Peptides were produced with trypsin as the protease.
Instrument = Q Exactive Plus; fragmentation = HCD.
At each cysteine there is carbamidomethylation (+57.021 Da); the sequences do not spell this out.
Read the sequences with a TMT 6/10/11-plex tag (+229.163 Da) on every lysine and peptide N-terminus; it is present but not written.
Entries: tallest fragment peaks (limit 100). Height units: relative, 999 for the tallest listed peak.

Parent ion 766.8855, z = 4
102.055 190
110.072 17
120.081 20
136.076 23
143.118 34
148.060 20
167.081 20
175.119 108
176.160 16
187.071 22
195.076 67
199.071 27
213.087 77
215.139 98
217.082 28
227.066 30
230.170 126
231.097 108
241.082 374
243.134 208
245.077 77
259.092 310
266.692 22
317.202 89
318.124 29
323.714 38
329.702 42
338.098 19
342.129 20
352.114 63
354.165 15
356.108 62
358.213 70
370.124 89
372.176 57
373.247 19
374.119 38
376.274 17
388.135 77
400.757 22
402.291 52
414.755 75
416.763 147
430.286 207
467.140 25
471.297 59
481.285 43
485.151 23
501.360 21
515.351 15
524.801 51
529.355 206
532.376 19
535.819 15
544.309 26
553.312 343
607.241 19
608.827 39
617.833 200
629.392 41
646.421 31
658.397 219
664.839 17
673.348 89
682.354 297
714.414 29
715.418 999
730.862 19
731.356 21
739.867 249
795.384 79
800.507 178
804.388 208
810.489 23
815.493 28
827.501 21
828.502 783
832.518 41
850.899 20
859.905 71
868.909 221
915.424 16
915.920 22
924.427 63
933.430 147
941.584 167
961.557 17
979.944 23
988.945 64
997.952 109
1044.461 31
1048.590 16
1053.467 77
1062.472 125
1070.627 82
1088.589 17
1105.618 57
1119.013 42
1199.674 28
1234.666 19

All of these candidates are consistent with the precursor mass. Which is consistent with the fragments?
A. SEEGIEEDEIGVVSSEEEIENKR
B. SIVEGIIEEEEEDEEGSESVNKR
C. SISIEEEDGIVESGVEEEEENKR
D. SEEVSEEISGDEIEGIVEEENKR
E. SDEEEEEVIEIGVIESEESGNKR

B, namely SIVEGIIEEEEEDEEGSESVNKR. b and y ion matches: 6 for A, 33 for B, 7 for C, 6 for D and 6 for E.

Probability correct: 99%
Fragment ions:
- y(1), 175.119
- y(2), 532.376
- y(2)^2, 266.692
- y(3), 646.421
- y(3)^2, 323.714
- y(4)^2, 373.247
- y(5), 832.518
- y(5)^2, 416.763
- y(6), 961.557
- y(6)^2, 481.285
- y(7), 1048.590
- y(7)^2, 524.801
- y(8), 1105.618
- y(8)^2, 553.312
- y(9), 1234.666
- y(9)^2, 617.833
- y(10)^2, 682.354
- y(11)^2, 739.867
- y(12)^2, 804.388
- y(13)^2, 868.909
- y(14)^2, 933.430
- y(15)^2, 997.952
- y(16)^2, 1062.472
- y(17)^2, 1119.013
- b(1), 317.202
- b(2), 430.286
- b(3), 529.355
- b(4), 658.397
- b(5), 715.418
- b(6), 828.502
- b(7), 941.584
- b(8), 1070.627
- b(9), 1199.674
- y(2)-NH3, 515.351
- y(3)-NH3, 629.392
- y(5)-NH3, 815.493
- y(8)-NH3, 1088.589
- y(8)-H2O^2, 544.309
- y(9)-H2O^2, 608.827
- y(10)-H2O^2, 673.348
- y(11)-H2O^2, 730.862
- y(11)-NH3^2, 731.356
- y(12)-H2O^2, 795.384
- y(13)-H2O^2, 859.905
- y(14)-H2O^2, 924.427
- y(15)-H2O^2, 988.945
- y(16)-H2O^2, 1053.467
- b(6)-H2O, 810.489
- a(2), 402.291
- a(3), 501.360
- a(6), 800.507
- int EG, 187.071
- int SE-H2O, 199.071
- int IE-CO, 215.139
- int SE, 217.082
- int ED-H2O, 227.066
- int EE-CO, 231.097
- int EE-H2O, 241.082
- int IE, 243.134
- int ED, 245.077
- int EE, 259.092
- int IEE-H2O, 354.165
- int EED-H2O, 356.108
- int EEE-H2O, 370.124
- int IEE, 372.176
- int EED, 374.119
- int EEE, 388.135
- immonium E, 102.055
- intact tag, 230.170